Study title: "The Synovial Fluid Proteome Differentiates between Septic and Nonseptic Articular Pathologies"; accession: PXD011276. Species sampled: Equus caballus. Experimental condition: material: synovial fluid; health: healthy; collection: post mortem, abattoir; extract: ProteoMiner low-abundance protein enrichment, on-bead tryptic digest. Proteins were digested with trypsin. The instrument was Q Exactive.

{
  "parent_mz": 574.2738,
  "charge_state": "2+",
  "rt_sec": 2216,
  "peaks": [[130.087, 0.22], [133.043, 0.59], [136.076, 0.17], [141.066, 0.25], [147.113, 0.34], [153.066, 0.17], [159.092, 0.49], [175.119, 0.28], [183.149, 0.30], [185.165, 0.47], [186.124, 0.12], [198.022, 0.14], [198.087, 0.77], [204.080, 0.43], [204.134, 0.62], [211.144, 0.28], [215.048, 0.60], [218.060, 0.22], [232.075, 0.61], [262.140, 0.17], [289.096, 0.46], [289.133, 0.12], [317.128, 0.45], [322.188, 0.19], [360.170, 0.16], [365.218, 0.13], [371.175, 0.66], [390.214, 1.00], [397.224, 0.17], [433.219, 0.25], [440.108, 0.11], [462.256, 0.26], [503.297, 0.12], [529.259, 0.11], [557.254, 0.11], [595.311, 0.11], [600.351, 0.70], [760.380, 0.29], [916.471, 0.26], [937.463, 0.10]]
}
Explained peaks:
147.113	y1
204.134	y2
390.214	y3
503.297	y4
600.351	y5
760.380	y6
916.471	y8
232.075	b2
289.096	b3
130.087	y1-NH3
186.124	y2-H2O
204.080	a2
183.149	internal PL-CO
211.144	internal PL
218.060	internal C[Carbamidomethyl]G
317.128	internal C[Carbamidomethyl]GV
371.175	internal C[Carbamidomethyl]PL
397.224	internal PLW
557.254	internal C[Carbamidomethyl]PLW
133.043	Imm-C(cam)
159.092	Imm-W
Possible peptides: {"AC[Carbamidomethyl]GVC[Carbamidomethyl]PLWGK": "99%"}
Elemental formula: C50H78N14O13S2; Calculated monoisotopic mass: 1146.5314 Da; Precursor error: +1.4 ppm; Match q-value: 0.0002; From protein: Complement component C7 (C7, A0A9L0TLN0); Position in protein: 985-994; Species: Equus caballus; Neutral mass: 1146.533 Da; Residues the ladder does not order: A1-C2